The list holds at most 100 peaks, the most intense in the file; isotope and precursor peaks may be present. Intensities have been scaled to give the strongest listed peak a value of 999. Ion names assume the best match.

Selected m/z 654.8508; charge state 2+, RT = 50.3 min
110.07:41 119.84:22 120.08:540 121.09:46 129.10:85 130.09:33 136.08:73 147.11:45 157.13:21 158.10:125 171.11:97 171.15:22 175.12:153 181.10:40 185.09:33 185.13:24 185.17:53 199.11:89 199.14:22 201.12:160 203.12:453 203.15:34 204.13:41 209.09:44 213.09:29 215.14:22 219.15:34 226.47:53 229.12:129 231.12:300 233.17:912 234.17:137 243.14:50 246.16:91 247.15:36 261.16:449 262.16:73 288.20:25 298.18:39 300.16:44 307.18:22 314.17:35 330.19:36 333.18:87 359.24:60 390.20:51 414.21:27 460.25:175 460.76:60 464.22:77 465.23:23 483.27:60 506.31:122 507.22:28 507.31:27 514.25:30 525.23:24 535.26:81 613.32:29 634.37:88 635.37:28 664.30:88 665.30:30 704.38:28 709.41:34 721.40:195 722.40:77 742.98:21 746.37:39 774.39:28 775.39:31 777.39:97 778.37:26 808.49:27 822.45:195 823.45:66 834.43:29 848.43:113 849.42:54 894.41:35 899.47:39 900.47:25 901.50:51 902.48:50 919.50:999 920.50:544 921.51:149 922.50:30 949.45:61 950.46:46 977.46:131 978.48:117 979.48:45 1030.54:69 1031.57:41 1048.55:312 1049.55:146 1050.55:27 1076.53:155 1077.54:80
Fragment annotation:
y1+	175.12
y2+	246.16
y3+	359.24
y4+	506.31
y5+	634.37
y6+	721.40
y7+	822.45
y8+	919.50
y8++	460.25
y9+	1048.55
b2+	261.16
b3+	390.20
y6-NH3+	704.38
y8-NH3+	902.48
y9-H2O+	1030.54
a2+	233.17
internal LA-CO	157.13
internal PT-CO	171.11
internal PT-H2O	181.10
internal LA	185.13
internal PT	199.11
internal LE-CO	215.14
internal LE	243.14
immonium F	120.08
immonium F isotope	121.09
a2+ isotope	234.17
b2+ isotope	262.16
y8++ isotope	460.76
y4+ isotope	507.31
y5+ isotope	635.37
y6+ isotope	722.40
y7+ isotope	823.45
y8+ isotope	920.50
y8+ 2nd isotope	921.51
y9+ isotope	1049.55
y9+ 2nd isotope	1050.55
Assignment: FLEPTSQFLAR, probability 99%
Mods: none
Chemical formula: C61H93N15O17
Calculated mass: 1307.6874 Da
Mass error: -0.3 ppm
Matched intensity: 61%
Cleavages seen: 9 of 10
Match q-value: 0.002
Neutral mass: 1307.687 Da

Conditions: Enzymatic digestion was performed using trypsin. Fragmentation was carried out by HCD.